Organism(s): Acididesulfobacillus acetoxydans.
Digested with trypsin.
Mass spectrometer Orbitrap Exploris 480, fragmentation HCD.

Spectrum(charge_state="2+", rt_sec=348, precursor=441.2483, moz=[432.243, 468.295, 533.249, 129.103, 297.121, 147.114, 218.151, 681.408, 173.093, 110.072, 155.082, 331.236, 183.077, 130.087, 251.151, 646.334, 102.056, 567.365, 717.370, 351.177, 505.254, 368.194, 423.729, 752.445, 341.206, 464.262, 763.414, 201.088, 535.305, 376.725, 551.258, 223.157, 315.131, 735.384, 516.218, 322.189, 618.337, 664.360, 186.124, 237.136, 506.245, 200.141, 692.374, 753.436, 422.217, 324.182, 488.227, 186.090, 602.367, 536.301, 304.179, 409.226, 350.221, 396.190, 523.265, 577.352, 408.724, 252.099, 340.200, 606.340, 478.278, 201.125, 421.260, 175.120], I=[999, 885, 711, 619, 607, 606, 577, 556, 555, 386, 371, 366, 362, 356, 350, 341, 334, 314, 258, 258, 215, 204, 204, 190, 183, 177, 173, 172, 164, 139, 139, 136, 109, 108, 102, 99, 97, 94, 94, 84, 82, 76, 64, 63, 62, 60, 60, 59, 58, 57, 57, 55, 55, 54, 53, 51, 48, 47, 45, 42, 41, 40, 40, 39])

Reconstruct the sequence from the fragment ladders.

The 2+ precursor ion, m/z 441.2483, has neutral mass 880.482 Da.

y ions in order from the C-terminus, measured from water plus a proton (19.018):
y1 147.114: +128.096 = K
y2 218.151: +71.037 = A
y3 331.236: +113.085 = L/I
y4 468.295: +137.059 = H
y5 567.365: +99.070 = V
y6 681.408: +114.043 = N
y7 752.445: +71.037 = A
From the last y ion to the whole peptide (MH+): 129.04 = E

b ladder as read from the N-terminus, with a proton (1.007) as the base:
b2 201.088: +200.081 = maybe A + E, or C + P; order not shown
b3 315.131: +114.043 = N
b5 551.258: +236.127 = maybe H + V; order not shown
b7 735.384: +184.126 = maybe A + L/I; order not shown
Subtracting water and the last b ion from MH+: 128.09 = K

The matching sequence is EANVHIAK, which has a calculated mass of 880.477 Da. Caveat: nothing in these steps tells L from I.

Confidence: 99%
Fragment ions: 102.056 a1 | 110.072 Imm-H | 129.103 y1-H2O | 130.087 y1-NH3 | 147.114 y1 | 173.093 a2 | 183.077 b2-H2O | 186.090 AN internal | 200.141 y2-H2O | 201.088 b2 | 201.125 y2-NH3 | 218.151 y2 | 223.157 HI-CO internal | 237.136 VH internal | 251.151 HI internal | 297.121 b3-H2O | 315.131 b3 | 322.189 HIA internal | 331.236 y3 | 341.206 y6++ | 350.221 VHI internal | 351.177 NVH internal | 368.194 b7++ | 376.725 y7++ | 396.190 b4-H2O | 421.260 VHIA internal | 422.217 ANVH internal | 432.243 prec-H2O++ | 464.262 NVHI internal | 468.295 y4 | 523.265 a5 | 533.249 b5-H2O | 551.258 b5 | 567.365 y5 | 646.334 b6-H2O | 681.408 y6 | 717.370 b7-H2O | 735.384 b7 | 752.445 y7